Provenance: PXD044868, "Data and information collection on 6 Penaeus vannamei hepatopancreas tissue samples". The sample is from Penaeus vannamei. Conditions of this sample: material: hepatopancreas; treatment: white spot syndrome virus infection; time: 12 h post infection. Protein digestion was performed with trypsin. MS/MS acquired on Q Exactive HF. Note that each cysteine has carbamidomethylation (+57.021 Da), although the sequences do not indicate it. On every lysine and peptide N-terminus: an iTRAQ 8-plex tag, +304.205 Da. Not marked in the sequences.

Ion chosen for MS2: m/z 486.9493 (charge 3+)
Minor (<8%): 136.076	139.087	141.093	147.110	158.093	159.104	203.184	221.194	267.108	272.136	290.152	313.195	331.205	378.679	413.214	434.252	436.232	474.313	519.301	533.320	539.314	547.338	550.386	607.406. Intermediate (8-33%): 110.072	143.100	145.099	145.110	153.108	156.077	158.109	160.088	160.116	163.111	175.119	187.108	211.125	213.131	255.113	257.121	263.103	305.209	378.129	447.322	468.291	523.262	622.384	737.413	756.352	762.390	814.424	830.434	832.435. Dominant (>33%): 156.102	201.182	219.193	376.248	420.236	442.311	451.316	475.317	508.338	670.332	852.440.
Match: AVFDDVGK
Chance of being right: 0.99
Alternative assignments: none
Modifications: only the fixed ones
Chemical formula: C52[13C]14H107N15[15N]2O19
Precursor mass error: -5.4 ppm
Share of listed intensity explained: 33%
Backbone bonds with an ion: 7 of 7
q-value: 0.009
Neutral mass: 1457.826 Da
Peak labels:
cleaved tag: 305.209
b1: 376.248
internal FDD: 378.129
a2: 447.322
y1: 451.316
b2: 475.317
y2: 508.338
y3: 607.406
b3: 622.384
b4: 737.413
b5: 852.440